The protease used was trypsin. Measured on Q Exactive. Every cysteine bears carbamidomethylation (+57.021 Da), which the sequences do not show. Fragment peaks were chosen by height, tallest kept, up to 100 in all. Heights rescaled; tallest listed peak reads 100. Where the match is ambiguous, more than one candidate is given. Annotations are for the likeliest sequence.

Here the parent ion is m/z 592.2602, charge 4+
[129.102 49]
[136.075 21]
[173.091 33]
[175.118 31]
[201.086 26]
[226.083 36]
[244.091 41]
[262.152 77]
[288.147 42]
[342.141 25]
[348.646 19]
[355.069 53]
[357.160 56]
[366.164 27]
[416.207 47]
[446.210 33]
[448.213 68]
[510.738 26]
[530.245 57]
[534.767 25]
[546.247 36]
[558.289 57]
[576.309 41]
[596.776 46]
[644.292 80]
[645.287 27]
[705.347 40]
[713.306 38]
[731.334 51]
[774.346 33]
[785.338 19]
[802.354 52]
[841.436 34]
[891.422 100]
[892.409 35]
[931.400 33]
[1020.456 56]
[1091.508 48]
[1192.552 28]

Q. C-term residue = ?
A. R, that is, arginine.

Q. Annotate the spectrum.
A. internal-TA (173.091), y1 (175.118), internal-AE (201.086), internal-EN-H2O (226.083), internal-EN (244.091), y2 (262.152), b2 (288.147), b6-H2O^2 (357.160), b6^2 (366.164), b3 (416.207), y8^2 (446.210), y4 (448.213), y9^2 (510.738), b4 (530.245), y10^2 (546.247), y5-H2O (558.289), y5 (576.309), y11^2 (596.776), b5 (644.292), y6 (705.347), b6-H2O (713.306), b6 (731.334), b7-NH3 (785.338), b7 (802.354), y8 (891.422), b8 (931.400), y9 (1020.456), y10 (1091.508), y11 (1192.552)

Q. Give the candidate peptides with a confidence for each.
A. RMQNNSAENETAEGEEKGESR (0.99)

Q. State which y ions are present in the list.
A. y1, y2, y4, y5, y6, y8, y9, y10 and y11.

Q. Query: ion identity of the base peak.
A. Peak m/z 891.422 -> y8: the last 8 residues (GEEKGESR), charge 1+.

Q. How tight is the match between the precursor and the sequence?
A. Taking 592.2623 as the calculated m/z, the error equals -3.5 ppm.